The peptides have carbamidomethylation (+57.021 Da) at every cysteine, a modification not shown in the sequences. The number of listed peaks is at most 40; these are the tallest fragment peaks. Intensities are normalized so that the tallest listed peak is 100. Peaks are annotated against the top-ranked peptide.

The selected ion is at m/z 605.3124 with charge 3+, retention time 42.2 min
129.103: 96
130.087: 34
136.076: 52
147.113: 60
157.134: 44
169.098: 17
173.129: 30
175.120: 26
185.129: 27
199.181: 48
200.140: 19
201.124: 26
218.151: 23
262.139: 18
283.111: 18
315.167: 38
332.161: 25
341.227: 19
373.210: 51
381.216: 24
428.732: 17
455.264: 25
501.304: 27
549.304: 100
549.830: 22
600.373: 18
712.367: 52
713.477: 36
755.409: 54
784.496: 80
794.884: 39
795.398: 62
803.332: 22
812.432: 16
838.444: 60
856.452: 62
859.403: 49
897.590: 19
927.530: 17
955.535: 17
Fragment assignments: 549.304 (y5) | 129.103 (y1-H2O) | 856.452 (b8) | 147.113 (y1) | 838.444 (b8-H2O) | 755.409 (b7) | 136.076 (imm. Y) | 712.367 (y6) | 859.403 (y7) | 157.134 (a2) | 130.087 (y1-NH3) | 185.129 (b2) | 201.124 (y2-NH3) | 332.161 (YPA internal) | 381.216 (y3) | 218.151 (y2) | 200.140 (y2-H2O) | 341.227 (b3) | 169.098 (PA internal) | 927.530 (a9) | 955.535 (b9) | 428.732 (b8²⁺)
Rank 1: AIRPTSETVM[Oxidation]YPAYAK
Match probability: 99%
Runners-up: none
Molecular formula: C81H128N20O25S
Monoisotopic mass: 1812.9080 Da
Error: +4.0 ppm
Explained intensity: 60%
Bonds covered: 10 of 15
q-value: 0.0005
Species: Homo sapiens
Cleavage: one end was not made by the enzyme

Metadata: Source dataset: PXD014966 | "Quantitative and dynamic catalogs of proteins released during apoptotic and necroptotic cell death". Taxonomy: Homo sapiens. Sample conditions: treatment: vehicle (DMSO); time: 7 h; method: label-free. Protein cleavage by trypsin. MS/MS fragmentation: HCD.